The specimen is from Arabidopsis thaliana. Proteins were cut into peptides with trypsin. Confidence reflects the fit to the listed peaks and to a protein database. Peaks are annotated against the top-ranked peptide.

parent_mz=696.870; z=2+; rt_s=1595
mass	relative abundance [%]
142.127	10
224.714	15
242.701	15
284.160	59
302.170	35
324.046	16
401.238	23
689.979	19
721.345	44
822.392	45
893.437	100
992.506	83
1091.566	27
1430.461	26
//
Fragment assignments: 284.16: b3-H2O, 302.17: b3, 401.24: b4, 721.35: y7, 822.39: y8, 893.44: y9, 992.51: y10, 1091.57: y11
Call: STIVVATGTTTGER
Confidence: 0.90
Monoisotopic mass: 1391.7256 Da | Share of listed intensity explained: 81% | Cleavages seen: 5 of 13 | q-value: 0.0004 | Observed mass: 1391.725 Da